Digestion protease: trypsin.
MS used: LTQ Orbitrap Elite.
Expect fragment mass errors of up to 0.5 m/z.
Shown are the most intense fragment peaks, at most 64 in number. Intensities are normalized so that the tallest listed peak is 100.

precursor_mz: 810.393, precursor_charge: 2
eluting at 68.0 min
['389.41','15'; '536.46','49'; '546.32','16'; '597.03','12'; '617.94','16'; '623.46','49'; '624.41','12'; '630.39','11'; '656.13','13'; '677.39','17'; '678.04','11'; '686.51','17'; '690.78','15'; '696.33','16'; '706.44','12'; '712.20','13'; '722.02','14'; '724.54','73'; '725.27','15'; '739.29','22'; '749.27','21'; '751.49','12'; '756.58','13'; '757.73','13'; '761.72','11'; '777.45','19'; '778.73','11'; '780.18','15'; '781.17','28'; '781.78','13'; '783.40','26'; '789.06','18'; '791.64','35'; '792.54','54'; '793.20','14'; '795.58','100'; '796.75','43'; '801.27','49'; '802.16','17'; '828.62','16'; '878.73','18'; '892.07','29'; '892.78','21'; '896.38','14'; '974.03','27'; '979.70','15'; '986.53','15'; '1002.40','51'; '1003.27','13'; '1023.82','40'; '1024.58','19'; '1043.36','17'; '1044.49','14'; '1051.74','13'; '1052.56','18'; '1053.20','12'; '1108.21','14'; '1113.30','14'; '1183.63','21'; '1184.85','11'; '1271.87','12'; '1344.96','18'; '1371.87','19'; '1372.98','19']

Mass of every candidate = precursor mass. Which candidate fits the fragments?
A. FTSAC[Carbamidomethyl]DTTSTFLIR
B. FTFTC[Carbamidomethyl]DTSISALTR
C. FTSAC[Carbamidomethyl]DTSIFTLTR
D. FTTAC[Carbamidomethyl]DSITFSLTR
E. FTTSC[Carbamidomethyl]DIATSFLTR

FTTSC[Carbamidomethyl]DIATSFLTR, candidate E. b and y ions matched: 4 for A, 4 for B, 6 for C, 9 for D and 13 for E.

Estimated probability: 0.99
Fragment annotation: 389.41 y3; 536.46 y4; 623.46 y5; 724.54 y6; 795.58 y7; 1023.82 y9; 1183.63 y10; 1371.87 y12; 686.51 y12²⁺; 712.20 b6; 896.38 b8; 706.44 y6-H2O; 801.27 precursor-H2O²⁺; 624.41 y5 13C; 796.75 y7 13C; 1372.98 y12 13C